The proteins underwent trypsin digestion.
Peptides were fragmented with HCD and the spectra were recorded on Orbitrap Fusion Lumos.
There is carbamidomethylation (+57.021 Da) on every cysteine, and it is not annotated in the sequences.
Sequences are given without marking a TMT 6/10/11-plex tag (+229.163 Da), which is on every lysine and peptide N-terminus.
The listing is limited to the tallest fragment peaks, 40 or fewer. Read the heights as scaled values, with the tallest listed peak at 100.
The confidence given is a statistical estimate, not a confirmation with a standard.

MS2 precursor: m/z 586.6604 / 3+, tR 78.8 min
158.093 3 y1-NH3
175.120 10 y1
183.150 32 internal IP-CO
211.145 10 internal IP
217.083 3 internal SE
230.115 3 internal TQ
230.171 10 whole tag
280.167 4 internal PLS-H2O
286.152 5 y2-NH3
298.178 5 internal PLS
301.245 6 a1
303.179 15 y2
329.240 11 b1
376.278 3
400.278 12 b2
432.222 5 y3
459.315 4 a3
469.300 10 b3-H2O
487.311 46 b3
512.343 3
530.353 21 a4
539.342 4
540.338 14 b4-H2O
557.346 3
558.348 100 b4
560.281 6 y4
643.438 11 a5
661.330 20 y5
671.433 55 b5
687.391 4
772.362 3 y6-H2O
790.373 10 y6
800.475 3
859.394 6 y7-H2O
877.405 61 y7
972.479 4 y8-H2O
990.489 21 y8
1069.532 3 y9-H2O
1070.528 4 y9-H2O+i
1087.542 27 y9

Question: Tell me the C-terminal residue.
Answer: Arginine (R).

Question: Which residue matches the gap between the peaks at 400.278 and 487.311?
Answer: A difference of 87.033 is observed; it matches serine (S), residue mass 87.032.

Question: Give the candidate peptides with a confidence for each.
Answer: VASAIPLSETQEQR
Match confidence: 99%
Not ruled out: none found

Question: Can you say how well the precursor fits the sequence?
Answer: The m/z calculates to 586.6580, so the error is +4.1 ppm.

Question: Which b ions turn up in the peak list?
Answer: b1, b2, b3, b4 and b5.